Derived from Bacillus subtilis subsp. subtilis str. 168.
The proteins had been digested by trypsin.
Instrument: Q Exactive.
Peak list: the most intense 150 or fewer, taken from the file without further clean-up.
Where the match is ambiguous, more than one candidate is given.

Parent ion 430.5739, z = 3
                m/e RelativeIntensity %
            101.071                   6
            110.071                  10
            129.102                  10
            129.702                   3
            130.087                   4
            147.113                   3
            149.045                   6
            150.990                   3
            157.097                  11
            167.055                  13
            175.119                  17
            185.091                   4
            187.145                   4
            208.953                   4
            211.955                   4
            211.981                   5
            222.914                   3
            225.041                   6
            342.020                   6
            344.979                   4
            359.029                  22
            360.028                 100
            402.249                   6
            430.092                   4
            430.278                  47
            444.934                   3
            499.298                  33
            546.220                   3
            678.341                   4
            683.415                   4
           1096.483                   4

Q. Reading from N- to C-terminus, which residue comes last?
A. Arginine (R).

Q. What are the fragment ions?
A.
101.071	Q immonium
110.071	H immonium
129.102	a2
157.097	b2
175.119	y1
402.249	y3
499.298	y4
678.341	b7
683.415	y6

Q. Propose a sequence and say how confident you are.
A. VGANHQALPINR
Chance of being right: 99%
Competing matches: n/a

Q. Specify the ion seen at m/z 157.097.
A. Ion: b2. m/z: 157.097. Corresponds to the first 2 residues (VG), charge 1+.

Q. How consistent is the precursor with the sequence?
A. The m/z calculates to 430.5739, so the error is -0.1 ppm.

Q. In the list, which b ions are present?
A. b2 and b7.